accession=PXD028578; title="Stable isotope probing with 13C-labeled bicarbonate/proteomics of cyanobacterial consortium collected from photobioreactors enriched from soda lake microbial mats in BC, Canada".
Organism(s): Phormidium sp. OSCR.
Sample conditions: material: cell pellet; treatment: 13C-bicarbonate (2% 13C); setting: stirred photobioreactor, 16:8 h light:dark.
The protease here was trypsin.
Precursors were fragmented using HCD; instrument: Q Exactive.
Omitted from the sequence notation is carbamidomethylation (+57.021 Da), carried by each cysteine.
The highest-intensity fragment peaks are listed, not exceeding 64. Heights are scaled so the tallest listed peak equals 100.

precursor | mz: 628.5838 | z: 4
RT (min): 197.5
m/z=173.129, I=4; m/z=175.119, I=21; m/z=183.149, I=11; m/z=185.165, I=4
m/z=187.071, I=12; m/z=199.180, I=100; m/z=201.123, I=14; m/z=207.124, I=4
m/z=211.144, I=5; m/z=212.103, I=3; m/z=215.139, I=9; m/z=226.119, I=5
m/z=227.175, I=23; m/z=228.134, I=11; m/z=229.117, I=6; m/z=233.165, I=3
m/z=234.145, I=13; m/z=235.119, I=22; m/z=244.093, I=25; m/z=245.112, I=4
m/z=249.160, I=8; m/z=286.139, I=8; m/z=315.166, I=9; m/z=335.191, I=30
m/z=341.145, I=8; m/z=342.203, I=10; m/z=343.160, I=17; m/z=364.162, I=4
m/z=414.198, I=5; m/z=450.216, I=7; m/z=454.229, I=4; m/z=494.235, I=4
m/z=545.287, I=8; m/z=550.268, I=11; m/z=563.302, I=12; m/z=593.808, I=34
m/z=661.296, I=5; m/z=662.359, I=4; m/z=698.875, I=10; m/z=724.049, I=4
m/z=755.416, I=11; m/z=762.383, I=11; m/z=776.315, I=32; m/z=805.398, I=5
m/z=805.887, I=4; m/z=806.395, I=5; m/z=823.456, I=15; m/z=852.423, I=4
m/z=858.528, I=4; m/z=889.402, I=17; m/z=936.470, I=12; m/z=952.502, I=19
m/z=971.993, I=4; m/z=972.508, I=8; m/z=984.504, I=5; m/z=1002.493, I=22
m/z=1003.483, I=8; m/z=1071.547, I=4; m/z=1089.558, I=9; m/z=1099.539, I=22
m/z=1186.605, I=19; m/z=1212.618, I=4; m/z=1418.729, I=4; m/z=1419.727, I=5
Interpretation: LLDAGVAPQDIPLPHEFILDTSK + a sodium ion in place of a proton (+21.982 Da) (site open) [highly likely, 90%]
Observed mass: 2510.306 Da
Peak annotations: 183.149 (int IP-CO), 187.071 (int DA), 199.180 (a2), 201.123 (int LD-CO), 207.124 (int PH-CO), 211.144 (int IP), 226.119 (int PQ), 227.175 (b2), 228.134 (int AGV), 229.117 (int LD), 234.145 (y2), 235.119 (int PH), 244.093 (int DAG), 335.191 (y3), 342.203 (b3), 343.160 (int DAGV), 364.162 (int PHE), 450.216 (y4), 545.287 (y9^2), 563.302 (y5), 593.808 (y10^2), 698.875 (y12^2), 724.049 (y20^3), 755.416 (y13^2), 762.383 (y21^3), 823.456 (y7), 936.470 (y16^2), 952.502 (y8), 971.993 (y17^2), 1002.493 (b10), 1071.547 (y9-H2O), 1089.558 (y9), 1186.605 (y10), 1212.618 (b12)